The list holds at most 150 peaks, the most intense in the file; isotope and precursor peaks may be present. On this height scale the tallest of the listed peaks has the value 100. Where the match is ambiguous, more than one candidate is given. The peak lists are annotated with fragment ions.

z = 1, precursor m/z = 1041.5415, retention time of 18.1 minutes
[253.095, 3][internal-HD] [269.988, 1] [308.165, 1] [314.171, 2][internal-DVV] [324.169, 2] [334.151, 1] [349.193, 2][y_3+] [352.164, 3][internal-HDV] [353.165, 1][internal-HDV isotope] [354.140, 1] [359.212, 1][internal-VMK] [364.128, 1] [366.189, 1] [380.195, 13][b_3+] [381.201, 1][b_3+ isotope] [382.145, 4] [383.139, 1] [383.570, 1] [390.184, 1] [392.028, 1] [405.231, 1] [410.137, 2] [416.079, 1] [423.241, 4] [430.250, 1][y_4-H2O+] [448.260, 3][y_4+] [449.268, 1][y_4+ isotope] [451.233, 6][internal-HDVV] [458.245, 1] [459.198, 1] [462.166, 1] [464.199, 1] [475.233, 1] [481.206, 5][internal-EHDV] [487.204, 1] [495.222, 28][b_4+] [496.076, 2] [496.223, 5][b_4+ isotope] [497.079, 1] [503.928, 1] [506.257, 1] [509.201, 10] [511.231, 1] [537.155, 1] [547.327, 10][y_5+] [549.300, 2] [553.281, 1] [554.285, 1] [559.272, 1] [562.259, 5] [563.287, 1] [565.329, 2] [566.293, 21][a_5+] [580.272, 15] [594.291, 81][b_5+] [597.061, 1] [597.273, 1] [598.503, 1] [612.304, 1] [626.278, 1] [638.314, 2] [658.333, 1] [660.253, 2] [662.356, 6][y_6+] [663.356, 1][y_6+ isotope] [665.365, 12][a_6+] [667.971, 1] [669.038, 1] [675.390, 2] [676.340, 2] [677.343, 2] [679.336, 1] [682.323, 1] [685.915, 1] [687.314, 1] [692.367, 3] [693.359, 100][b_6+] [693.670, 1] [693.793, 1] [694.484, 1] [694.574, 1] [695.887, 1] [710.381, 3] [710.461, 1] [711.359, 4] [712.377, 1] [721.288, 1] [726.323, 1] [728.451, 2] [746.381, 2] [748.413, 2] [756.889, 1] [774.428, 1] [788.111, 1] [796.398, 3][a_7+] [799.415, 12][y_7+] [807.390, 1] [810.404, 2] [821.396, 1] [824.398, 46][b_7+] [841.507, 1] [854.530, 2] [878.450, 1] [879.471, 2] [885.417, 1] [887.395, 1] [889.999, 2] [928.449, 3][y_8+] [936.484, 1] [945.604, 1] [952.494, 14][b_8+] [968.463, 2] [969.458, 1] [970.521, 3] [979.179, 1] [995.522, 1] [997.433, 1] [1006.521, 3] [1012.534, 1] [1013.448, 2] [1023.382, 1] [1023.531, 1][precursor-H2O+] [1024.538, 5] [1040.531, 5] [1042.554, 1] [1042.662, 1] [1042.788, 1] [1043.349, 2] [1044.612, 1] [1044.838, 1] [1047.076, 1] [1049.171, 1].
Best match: IEHDVVMKA, 99%
Modified residues: none
Formula: C45H76N12O14S
Calculated monoisotopic mass: 1040.5325 Da
Precursor mass error: +1.7 ppm
Cleavages seen: 8 of 8
From protein: Leydig cell tumor 10 kDa protein homolog (C19orf53, Q9UNZ5)
Location: 61-69

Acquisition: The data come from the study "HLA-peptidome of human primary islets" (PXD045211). The sample was taken from Homo sapiens. Conditions of this sample: material: pancreatic islets; clinical group: non-diabetic donor; treatment: none (untreated); extract: HLA class I-bound peptides (W6/32 immunoprecipitation). The experiment did not involve protease digestion of the sample. Instrument | timsTOF SCP.